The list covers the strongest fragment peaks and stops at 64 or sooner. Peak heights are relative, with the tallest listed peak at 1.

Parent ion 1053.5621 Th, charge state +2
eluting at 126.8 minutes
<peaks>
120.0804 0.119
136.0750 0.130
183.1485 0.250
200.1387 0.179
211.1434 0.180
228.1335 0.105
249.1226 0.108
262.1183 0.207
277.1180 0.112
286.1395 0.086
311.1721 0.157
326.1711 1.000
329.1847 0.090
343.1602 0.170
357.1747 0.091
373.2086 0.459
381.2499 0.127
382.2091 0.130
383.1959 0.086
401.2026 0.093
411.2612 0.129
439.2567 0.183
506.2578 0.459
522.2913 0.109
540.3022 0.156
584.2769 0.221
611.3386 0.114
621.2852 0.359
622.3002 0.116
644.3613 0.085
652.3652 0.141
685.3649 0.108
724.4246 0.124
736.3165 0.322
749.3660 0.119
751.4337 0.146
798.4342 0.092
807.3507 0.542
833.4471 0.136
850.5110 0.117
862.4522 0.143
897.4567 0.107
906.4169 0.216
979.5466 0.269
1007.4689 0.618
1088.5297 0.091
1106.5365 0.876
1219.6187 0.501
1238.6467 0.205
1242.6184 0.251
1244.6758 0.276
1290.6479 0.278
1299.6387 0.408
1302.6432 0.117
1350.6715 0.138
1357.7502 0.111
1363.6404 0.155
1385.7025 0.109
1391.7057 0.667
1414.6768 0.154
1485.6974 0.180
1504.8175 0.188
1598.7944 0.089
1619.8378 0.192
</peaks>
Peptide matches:
- AASVAAMFLTTEAVVASIPEK, 85%
Chemical formula: C94H156N22O30S
Error: +0.9 ppm
Intensity explained: 13%
Cleavages seen: 6 of 20
Precursor neutral mass: 2105.110 Da
Cleavage: one end was not made by the enzyme
Order not shown by the fragments: A1-V4, A5-M7, T10-V15, A16-I18, P19-K21
Peak identities:
* 120.0804 = immonium F
* 311.1721 = b4-H2O+
* 329.1847 = b4+
* 373.2086 = y3+
* 382.2091 = b5-H2O+
* 644.3613 = y6+
* 749.3660 = b8+
* 862.4522 = b9+
* 1244.6758 = y12+
* 1357.7502 = y13+
* 1504.8175 = y14+

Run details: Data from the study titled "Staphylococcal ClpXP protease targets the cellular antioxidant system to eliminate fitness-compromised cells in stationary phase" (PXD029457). The sample was prepared from Staphylococcus aureus. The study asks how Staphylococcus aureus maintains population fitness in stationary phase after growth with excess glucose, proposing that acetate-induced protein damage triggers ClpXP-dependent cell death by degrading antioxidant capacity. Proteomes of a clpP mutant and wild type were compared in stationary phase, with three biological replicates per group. Enzyme used for proteolysis: trypsin. Instrument | Orbitrap Fusion Lumos.